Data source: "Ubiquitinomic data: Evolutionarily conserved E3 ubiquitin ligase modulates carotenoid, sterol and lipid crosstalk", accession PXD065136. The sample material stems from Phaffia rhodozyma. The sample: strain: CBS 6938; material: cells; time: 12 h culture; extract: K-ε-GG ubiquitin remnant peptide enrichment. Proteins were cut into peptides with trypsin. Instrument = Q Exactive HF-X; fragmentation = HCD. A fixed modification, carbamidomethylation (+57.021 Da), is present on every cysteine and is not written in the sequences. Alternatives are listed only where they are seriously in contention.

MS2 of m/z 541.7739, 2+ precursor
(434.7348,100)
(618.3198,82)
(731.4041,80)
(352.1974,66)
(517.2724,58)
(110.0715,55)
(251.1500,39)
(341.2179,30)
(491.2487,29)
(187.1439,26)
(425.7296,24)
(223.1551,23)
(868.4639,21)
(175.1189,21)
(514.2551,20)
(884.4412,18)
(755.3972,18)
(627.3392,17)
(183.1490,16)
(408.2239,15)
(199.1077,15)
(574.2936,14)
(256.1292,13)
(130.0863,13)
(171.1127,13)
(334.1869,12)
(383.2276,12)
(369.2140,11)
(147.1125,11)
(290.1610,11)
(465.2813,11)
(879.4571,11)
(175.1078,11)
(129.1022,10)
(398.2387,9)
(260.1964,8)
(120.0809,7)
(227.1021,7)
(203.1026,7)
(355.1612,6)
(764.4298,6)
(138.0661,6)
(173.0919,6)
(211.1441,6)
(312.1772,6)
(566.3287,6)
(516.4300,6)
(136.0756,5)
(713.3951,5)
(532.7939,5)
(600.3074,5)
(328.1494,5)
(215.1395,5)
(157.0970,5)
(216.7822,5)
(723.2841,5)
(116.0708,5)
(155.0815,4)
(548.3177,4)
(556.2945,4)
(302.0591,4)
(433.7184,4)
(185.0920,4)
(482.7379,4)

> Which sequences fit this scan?
TPEQLMAHR
ID confidence: confident, 99%

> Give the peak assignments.
| m/z | ion |
|---|---|
| 110.0715 | imm H |
| 171.1127 | a2 |
| 175.1189 | y1 |
| 199.1077 | b2 |
| 312.1772 | y2 |
| 328.1494 | b3 |
| 355.1612 | internal-PEQ |
| 433.7184 | y7-H2O^2 |
| 482.7379 | y8-NH3^2 |
| 491.2487 | y8^2 |
| 514.2551 | y4 |
| 627.3392 | y5 |
| 755.3972 | y6 |
| 884.4412 | y7 |
Likely co-fragmented peptide: TLHLTPTGSR [z=2] - b2 215.1395, b3 352.1974, b4 465.2813, y5 517.2724, b5 566.3287, y6 618.3198, y7 731.4041, b7 764.4298, y8 868.4639